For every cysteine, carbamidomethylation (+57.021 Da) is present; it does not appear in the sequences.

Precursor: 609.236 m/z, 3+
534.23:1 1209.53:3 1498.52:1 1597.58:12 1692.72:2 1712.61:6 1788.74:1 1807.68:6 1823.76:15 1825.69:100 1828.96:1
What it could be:
* LDVGNFSWGSECCTR + a calcium ion in place of two protons (+37.947 Da) (site open), weak
Precursor neutral mass: 1824.686 Da
Ions assigned: y12 = 1498.52 | y13 = 1597.58 | y14 = 1712.61 | precursor = 1825.69

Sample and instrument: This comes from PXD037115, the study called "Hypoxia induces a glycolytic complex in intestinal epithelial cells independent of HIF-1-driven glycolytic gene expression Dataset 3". The analysed material came from Homo sapiens. Sample conditions: strain: Caco-2; material: cells. The enzyme used for digestion was trypsin. Spectra from Q Exactive. Charge deconvolution was applied to those fragments whose charge was readable.